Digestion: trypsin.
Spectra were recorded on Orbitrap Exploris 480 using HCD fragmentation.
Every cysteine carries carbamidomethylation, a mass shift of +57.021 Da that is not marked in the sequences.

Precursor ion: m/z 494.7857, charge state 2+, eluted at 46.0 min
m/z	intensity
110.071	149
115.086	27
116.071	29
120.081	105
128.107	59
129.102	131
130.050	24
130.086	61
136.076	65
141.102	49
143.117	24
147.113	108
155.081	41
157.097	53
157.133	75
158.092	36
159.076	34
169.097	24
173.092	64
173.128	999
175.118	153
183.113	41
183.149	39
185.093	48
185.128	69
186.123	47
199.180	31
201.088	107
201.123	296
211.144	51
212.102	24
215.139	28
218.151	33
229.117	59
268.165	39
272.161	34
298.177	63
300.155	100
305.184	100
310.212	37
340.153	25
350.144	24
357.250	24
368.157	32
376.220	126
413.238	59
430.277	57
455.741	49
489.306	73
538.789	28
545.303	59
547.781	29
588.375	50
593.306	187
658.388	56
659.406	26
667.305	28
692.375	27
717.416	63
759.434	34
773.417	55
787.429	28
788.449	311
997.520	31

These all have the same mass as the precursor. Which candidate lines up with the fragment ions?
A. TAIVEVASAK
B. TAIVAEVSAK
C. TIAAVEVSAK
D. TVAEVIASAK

TVAEVIASAK, choice D. Matches (b and y ions) = 5 for A, 4 for B, 4 for C and 10 for D.

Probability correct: 99%
Fragment matches:
147.11 y1
218.15 y2
305.18 y3
376.22 y4
489.31 y5
588.38 y6
717.42 y7
788.45 y8
201.12 b2
272.16 b3
129.10 y1-H2O
130.09 y1-NH3
183.11 b2-H2O
173.13 a2
157.13 IA-CO internal
159.08 AS internal
173.09 AE-CO internal
185.13 IA internal
201.09 AE internal
229.12 EV internal
300.16 VAE internal
413.24 AEVI internal